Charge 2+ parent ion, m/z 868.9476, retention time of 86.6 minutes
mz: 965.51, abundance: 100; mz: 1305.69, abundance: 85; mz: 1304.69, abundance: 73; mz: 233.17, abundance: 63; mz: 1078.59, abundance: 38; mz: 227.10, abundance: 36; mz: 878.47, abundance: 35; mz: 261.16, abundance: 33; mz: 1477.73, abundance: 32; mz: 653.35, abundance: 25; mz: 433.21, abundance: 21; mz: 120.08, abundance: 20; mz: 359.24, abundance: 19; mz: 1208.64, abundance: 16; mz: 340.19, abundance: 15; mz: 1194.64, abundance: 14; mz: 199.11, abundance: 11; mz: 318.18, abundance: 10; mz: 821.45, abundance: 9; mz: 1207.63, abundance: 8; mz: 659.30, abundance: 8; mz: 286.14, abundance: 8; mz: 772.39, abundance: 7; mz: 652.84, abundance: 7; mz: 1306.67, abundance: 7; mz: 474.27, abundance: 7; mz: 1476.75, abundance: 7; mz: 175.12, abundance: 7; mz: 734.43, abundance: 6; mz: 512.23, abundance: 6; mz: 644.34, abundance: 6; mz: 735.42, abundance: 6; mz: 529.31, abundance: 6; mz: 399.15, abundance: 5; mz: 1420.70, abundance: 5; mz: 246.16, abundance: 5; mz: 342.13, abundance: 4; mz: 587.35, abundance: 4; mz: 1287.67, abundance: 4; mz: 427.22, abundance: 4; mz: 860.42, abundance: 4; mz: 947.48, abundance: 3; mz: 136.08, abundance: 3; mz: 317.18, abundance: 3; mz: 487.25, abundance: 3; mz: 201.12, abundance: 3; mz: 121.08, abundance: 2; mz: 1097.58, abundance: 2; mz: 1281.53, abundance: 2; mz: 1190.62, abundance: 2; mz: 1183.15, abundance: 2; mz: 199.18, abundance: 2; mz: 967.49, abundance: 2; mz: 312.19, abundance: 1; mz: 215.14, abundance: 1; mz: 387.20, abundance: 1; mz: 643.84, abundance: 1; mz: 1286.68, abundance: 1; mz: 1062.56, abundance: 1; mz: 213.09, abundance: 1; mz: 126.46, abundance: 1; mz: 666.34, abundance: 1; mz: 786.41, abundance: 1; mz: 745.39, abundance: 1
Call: FLGDPEISGSFLDIAR
Confidence in the match: secure
Formula: C79H121N19O25
Monoisotopic mass: 1735.8781 Da
Precursor error: +1.5 ppm
Explained intensity: 77%
Backbone bonds with an ion: 14 of 15
Protein: Uncharacterized protein (SMACR_06809, A0A8S8ZNV3)
Protein positions: 668-683
Protein's organism: Sordaria macrospora
Measured neutral mass: 1735.881 Da
Peak identities: 175.12 = y1; 199.11 = internal PE-CO; 201.12 = internal IS; 213.09 = internal DP; 227.10 = internal PE; 233.17 = a2; 246.16 = y2; 261.16 = b2; 286.14 = internal LGD; 318.18 = b3; 340.19 = internal PEI; 342.13 = internal DPE; 359.24 = y3; 399.15 = internal GDPE; 427.22 = internal PEIS; 433.21 = b4; 474.27 = y4; 587.35 = y5; 643.84 = y12-H2O²⁺; 652.84 = y12²⁺; 659.30 = b6; 734.43 = y6; 772.39 = b7; 786.41 = y15-H2O²⁺; 821.45 = y7; 878.47 = y8; 965.51 = y9; 1078.59 = y10; 1207.63 = y11; 1286.68 = y12-H2O; 1287.67 = y12-NH3; 1304.69 = y12; 1305.69 = y12 iso1

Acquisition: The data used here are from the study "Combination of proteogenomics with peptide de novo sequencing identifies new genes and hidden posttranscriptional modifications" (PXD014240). Source species: Sordaria macrospora. Digestion of the proteins employed trypsin.